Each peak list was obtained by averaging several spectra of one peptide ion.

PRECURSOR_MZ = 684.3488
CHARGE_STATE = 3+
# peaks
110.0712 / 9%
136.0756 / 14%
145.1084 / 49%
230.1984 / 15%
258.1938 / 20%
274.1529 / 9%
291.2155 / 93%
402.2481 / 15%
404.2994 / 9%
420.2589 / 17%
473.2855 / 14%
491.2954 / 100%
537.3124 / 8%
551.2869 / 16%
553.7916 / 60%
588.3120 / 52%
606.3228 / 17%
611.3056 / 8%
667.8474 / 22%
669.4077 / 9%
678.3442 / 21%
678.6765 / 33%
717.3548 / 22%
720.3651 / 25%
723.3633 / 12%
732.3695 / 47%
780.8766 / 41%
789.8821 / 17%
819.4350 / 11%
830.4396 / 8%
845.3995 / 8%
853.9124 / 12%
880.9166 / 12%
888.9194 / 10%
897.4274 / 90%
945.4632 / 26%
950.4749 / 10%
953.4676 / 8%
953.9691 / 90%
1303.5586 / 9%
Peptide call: [+144.1021]-LSQDEIDRMVNDAEK[+144.1021]
Conf.: almost certain
PTMs: an iTRAQ 4-plex tag on the N-terminus and an iTRAQ 4-plex tag on K15
Intensity explained: 85%
Bonds covered: 14 of 14
Peaks accounted for:
  145.1084 cleaved tag
  230.1984 a1
  258.1938 b1
  291.2155 y1
  402.2481 y2-H2O
  420.2589 y2
  473.2855 b3
  491.2954 y3
  551.2869 b8++
  553.7916 y8++
  588.3120 b4
  606.3228 y4
  611.3056 y9++
  667.8474 y10++
  678.3442 parent-H2O+++
  678.6765 parent-NH3+++
  717.3548 b5
  720.3651 y5
  723.3633 b11++
  732.3695 y11++
  780.8766 b12++
  789.8821 y12++
  819.4350 y6
  830.4396 b6
  845.3995 y13-NH3++
  853.9124 y13++
  880.9166 b14++
  888.9194 y14-NH3++
  897.4274 y14++
  945.4632 b7
  950.4749 y7

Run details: The sample was obtained from Plasmodium falciparum. Ion dissociation was performed by HCD.